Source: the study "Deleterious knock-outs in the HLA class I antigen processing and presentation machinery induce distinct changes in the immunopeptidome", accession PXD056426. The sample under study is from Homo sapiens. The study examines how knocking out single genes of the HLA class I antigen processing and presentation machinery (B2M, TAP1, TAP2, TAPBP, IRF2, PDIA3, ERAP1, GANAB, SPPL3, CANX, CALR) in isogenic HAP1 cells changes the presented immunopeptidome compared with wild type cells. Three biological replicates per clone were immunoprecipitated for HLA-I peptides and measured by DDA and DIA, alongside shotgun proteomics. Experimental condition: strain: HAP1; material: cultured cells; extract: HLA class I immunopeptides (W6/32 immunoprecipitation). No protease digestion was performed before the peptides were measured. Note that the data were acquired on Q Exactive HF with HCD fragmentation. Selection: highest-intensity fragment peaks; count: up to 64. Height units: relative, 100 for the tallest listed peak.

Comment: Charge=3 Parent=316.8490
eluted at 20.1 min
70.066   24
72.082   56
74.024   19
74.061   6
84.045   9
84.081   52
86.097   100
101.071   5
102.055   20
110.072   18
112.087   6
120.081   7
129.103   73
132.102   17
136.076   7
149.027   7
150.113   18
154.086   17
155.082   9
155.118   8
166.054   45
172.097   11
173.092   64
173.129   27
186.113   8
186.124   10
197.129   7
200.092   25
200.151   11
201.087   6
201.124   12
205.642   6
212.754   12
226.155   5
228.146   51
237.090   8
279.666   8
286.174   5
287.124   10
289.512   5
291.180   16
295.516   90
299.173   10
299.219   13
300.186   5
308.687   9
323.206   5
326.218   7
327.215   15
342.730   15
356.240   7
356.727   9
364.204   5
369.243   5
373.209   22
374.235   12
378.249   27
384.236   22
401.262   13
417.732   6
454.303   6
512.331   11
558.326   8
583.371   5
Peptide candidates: {"RAVGKSLAM[+15.9949]": "high"}
Molecular formula: C39H73N13O12S; Bond coverage: 7 of 8; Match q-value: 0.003; From protein: Enoyl-CoA hydratase, mitochondrial (ECHS1, P30084); Order not fixed by the main ion series: R1-A2
What each peak is: imm. L/I (86.097), prec-CH4SO^3 (295.516), y2-CH4SO (173.092), imm. V (72.082), imm. K-NH3 (84.081), b2 (228.146), y1 (166.054), b4 (384.236), y4-CH4SO (373.209), y1-CH4SO (102.055), b6-H2O^2 (291.180), b3 (327.215), a3 (299.219), b5 (512.331), a2 (200.151), b7^2 (356.727), y2 (237.090), y6-CH4SO (558.326), a4 (356.240), imm. R-NH3 (112.087), b6^2 (300.186), y3-CH4SO (286.174)